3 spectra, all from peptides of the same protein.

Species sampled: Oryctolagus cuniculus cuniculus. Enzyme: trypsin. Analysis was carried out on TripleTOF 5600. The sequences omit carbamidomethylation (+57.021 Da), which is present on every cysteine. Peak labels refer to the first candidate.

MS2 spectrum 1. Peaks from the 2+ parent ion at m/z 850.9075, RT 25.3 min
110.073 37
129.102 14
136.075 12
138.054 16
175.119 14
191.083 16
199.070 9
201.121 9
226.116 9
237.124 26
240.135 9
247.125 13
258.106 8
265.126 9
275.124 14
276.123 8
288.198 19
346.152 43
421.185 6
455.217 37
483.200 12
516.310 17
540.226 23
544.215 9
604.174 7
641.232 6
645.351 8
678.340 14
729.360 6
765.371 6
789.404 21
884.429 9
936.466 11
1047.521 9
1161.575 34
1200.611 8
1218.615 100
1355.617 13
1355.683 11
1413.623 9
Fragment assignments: [(175.119, "y1 +R"), (288.198, "y2 +L"), (516.310, "y4 +VE"), (645.351, "y5 +E"), (789.404, "y7 +GS"), (936.466, "y8 +F"), (1161.575, "y10 +PQ"), (1218.615, "y11 +G"), (1355.683, "y12 +H"), (678.340, "y12^2"), (346.152, "b3 +[Gln->pyro-Glu]-QPH"), (483.200, "b4 +H"), (540.226, "b5 +G"), (1413.623, "b13"), (1047.521, "y9-17"), (1200.611, "y11-18"), (191.083, "b2-18"), (226.116, "int PQ"), (275.124, "int HH"), (110.073, "Imm-H")]
Top hit: [Gln->pyro-Glu]-QPHHGPQFGSEVELR
Assignment confidence: 0.99

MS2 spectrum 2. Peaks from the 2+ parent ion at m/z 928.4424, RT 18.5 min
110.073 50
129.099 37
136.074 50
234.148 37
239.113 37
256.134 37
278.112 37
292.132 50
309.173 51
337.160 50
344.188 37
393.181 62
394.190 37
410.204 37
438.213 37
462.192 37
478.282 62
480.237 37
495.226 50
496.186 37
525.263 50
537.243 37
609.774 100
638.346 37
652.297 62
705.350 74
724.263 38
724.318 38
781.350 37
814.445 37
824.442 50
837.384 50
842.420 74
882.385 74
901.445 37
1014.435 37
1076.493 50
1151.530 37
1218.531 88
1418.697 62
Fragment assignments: [(234.148, "y2 +SK"), (525.263, "y4 +YQ"), (638.346, "y5 +I"), (1151.530, "y9"), (1418.697, "y12 +GPL"), (337.160, "b4"), (438.213, "b5 +T"), (495.226, "b6 +G"), (842.420, "b9 +PLH"), (1218.531, "b12 +TCD"), (609.774, "b12^2"), (344.188, "y3-18"), (110.073, "Imm-H"), (136.074, "Imm-Y")]
Top hit: AAGHTGPLHTCDIYQSK
Assignment confidence: 0.99

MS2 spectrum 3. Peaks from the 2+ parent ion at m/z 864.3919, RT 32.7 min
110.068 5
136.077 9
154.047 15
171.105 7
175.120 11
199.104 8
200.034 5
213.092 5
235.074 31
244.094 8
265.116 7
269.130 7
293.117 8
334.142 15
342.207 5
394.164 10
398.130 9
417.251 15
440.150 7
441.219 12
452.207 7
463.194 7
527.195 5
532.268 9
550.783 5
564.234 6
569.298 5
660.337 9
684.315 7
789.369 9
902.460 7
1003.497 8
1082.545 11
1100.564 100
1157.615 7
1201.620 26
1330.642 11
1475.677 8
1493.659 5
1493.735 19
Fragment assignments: [(175.120, "y1 +R"), (417.251, "y3 +LE"), (532.268, "y4 +D"), (660.337, "y5 +Q"), (789.369, "y6 +E"), (902.460, "y7 +L"), (1003.497, "y8 +T"), (1100.564, "y9 +P"), (550.783, "y9^2"), (1201.620, "y10 +T"), (1330.642, "y11 +E"), (1493.735, "y12 +Y"), (235.074, "b2 +SM[Oxidation]"), (398.130, "b3 +Y"), (1082.545, "y9-18"), (1475.677, "y12-18"), (334.142, "b3-64"), (564.234, "b5-64"), (244.094, "int QD"), (394.164, "int YET"), (440.150, "int M[Oxidation]YE"), (569.298, "int PTLEQ"), (136.077, "Imm-Y")]
Top hit: SM[Oxidation]YETPTLEQDLER
Assignment confidence: 0.99

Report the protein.
Angiotensin-converting enzyme (ACE, P12822).

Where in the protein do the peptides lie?
SMYETPTLEQDLER (831-844), AAGHTGPLHTCDIYQSK (1149-1165), QPHHGPQFGSEVELR (1294-1308).

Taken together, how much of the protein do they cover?
They cover 46 of 1310 residues (4%).